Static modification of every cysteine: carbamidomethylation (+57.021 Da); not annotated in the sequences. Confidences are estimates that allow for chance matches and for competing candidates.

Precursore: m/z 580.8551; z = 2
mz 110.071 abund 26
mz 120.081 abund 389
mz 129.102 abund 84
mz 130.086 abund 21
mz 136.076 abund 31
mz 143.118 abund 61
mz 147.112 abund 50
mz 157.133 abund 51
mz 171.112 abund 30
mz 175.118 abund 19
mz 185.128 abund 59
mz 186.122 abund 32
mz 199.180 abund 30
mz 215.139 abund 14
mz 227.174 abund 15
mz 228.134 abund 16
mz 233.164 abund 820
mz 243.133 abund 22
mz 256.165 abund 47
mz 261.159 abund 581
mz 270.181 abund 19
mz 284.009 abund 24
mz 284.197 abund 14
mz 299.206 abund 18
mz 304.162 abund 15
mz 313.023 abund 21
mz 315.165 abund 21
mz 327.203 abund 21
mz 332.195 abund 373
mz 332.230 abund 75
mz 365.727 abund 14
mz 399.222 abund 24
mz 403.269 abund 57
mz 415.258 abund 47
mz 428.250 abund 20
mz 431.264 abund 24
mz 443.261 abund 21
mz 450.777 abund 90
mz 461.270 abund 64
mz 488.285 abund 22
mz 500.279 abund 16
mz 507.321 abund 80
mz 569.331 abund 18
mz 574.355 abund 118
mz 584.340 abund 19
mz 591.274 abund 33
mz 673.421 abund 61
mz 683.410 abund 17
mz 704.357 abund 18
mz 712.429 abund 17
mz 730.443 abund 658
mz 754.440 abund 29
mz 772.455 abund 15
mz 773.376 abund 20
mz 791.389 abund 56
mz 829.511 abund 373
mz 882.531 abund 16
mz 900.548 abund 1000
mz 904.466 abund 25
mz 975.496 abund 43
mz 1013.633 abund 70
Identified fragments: 900.548 = y9; 233.164 = a2; 730.443 = y7; 261.159 = b2; 120.081 = F immonium; 829.511 = y8; 332.195 = b3; 574.355 = y5; 450.777 = y9^2+; 129.102 = y1-H2O; 507.321 = y10^2+; 332.230 = y3; 1013.633 = y10; 461.270 = y4; 143.118 = internal-AV-CO; 673.421 = y6; 185.128 = internal-LA; 403.269 = a4; 157.133 = internal-LA-CO; 147.112 = y1; 415.258 = y8^2+; 256.165 = internal-VGV; 186.122 = internal-GK; 171.112 = internal-AV; 431.264 = b4; 399.222 = internal-GVLE; 243.133 = internal-LE; 488.285 = b5; 130.086 = y1-NH3; 327.203 = internal-AVGV; 315.165 = internal-EGK; 443.261 = y4-H2O; 428.250 = internal-LEGK; 270.181 = internal-GVL; 712.429 = y7-H2O; 228.134 = internal-AVG; 882.531 = y9-H2O; 215.139 = internal-LE-CO; 365.727 = y7^2+; 284.197 = internal-LAV
Best hit: FLAVGVLEGKK (confident, 99%)
Calculated mass: 1159.6965 Da
Explained intensity: 92%
Bond coverage: 9 of 10
Order not shown by the fragments: G9-K10

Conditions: The material is from Homo sapiens. The sample was digested using trypsin. MS/MS fragmentation: HCD.